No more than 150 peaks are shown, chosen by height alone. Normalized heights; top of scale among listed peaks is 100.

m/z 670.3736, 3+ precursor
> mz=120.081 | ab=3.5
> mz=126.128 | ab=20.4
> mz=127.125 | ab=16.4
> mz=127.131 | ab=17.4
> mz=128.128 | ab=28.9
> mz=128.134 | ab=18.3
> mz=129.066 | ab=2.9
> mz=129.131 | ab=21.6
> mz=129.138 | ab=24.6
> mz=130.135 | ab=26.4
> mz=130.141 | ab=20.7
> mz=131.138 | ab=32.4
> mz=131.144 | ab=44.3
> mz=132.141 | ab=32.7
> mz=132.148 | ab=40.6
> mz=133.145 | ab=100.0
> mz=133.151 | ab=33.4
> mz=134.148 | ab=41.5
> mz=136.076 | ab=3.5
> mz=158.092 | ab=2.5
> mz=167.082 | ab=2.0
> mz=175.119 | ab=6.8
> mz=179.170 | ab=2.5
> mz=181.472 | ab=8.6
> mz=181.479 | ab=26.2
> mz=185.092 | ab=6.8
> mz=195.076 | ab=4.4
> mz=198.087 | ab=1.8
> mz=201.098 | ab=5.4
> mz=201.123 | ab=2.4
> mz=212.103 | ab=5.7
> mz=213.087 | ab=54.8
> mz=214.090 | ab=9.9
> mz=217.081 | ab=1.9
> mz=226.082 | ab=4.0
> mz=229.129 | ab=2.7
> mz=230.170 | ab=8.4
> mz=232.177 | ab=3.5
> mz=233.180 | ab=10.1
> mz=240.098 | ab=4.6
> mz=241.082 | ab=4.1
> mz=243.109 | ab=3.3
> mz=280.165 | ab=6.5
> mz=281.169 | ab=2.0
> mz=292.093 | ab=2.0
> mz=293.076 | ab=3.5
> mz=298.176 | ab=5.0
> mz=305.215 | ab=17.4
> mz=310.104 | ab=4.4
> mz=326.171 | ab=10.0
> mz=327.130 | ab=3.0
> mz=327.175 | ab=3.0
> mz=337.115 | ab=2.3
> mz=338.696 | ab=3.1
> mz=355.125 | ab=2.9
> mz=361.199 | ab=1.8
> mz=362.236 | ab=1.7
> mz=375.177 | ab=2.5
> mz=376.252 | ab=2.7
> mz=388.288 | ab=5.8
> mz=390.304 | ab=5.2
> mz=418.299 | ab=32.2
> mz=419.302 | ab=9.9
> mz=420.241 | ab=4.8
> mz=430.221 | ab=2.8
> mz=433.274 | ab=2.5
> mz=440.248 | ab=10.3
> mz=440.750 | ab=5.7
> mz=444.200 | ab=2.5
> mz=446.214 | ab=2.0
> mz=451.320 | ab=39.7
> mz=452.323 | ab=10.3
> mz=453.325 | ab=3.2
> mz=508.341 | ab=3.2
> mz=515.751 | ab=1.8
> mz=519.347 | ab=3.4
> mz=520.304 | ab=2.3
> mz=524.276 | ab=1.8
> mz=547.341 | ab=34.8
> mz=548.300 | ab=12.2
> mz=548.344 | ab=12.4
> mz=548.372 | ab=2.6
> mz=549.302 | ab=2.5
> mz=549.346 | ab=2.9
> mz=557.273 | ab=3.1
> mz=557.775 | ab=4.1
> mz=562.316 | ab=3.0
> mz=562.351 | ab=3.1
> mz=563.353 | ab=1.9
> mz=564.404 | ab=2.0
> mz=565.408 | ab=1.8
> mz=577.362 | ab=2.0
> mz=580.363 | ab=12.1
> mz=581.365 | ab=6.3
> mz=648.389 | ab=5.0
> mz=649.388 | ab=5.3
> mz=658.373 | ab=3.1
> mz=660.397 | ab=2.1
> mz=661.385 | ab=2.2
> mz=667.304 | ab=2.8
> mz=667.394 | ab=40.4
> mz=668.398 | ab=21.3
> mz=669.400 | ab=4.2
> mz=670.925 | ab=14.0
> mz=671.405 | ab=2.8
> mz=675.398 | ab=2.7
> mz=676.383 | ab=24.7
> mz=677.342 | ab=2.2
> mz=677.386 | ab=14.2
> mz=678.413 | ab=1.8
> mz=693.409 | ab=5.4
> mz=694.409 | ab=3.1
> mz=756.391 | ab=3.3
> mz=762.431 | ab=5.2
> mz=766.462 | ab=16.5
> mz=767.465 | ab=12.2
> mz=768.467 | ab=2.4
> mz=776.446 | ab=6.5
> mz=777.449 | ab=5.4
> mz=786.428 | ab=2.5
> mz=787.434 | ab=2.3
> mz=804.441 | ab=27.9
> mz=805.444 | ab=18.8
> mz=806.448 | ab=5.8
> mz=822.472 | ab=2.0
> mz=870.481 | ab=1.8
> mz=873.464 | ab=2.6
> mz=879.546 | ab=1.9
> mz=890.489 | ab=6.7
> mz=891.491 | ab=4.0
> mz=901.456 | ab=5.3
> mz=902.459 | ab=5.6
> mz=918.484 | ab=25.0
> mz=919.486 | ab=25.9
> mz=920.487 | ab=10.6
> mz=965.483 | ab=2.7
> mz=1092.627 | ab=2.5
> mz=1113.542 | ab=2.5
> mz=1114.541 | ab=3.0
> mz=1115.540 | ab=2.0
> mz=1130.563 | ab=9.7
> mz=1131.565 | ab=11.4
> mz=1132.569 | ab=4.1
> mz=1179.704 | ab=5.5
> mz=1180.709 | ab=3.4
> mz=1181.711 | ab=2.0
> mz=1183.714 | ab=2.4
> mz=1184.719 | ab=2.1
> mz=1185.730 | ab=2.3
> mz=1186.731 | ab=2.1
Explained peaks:
y1 +K[TMTpro]	451.32
y2 +E	580.36
y3 +S	667.39
y4 +V	766.46
y5 +I	879.55
b1 +[TMTpro]-L	418.30
b2 +E	547.34
b3 +E	676.38
b4 +Q	804.44
b5 +N	918.48
b7 +PD	1130.56
y2-H2O	562.35
y3-H2O	649.39
b3-H2O	658.37
b4-H2O	786.43
b5-NH3	901.46
b7-NH3	1113.54
a1	390.30
a2	519.35
a3	648.39
a4	776.45
a5	890.49
int PD-CO	185.09
int NP	212.10
int PD	213.09
int SE	217.08
int QN	243.11
int PDI	326.17
int NPD	327.13
tag ion	305.22
tag reporter	126.13
tag reporter	127.13
tag reporter	127.13
tag reporter	128.13
tag reporter	128.13
tag reporter	129.13
tag reporter	129.14
tag reporter	130.14
tag reporter	130.14
tag reporter	131.14
tag reporter	131.14
tag reporter	132.14
tag reporter	132.15
tag reporter	133.15
tag reporter	133.15
tag reporter	134.15
int PD+i	214.09
int PDI+i	327.18
b1+i	419.30
y1+i	452.32
y1+2i	453.33
b2+i	548.34
b2+2i	549.35
y2-H2O+i	563.35
y2+i	581.37
y3+i	668.40
y3+2i	669.40
b3+i	677.39
y4+i	767.47
y4+2i	768.47
a4+i	777.45
b4-H2O+i	787.43
b4+i	805.44
b4+2i	806.45
a5+i	891.49
b5-NH3+i	902.46
b5+i	919.49
b5+2i	920.49
b7-NH3+i	1114.54
b7-NH3+2i	1115.54
b7+i	1131.57
b7+2i	1132.57
Proposed sequence: [TMTpro]-LEEQNPDIVSEK[TMTpro], probability 0.99
Mods: a TMTpro tag on the N-terminus and a TMTpro tag on K12; Calculated monoisotopic mass: 2008.0974 Da; Precursor error: +0.8 ppm; Measured neutral mass: 2008.099 Da; Order not shown by the fragments: P6-D7

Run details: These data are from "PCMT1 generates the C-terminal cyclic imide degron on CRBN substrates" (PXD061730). Species in the dataset: Homo sapiens and Mus musculus. The sample: run type: fraction series; material: hippocampus; tmt channels: wild type and Crbn knockout mice (4 each); fraction: 10. The digest was prepared with trypsin. Precursors were fragmented using HCD; instrument: Orbitrap Eclipse.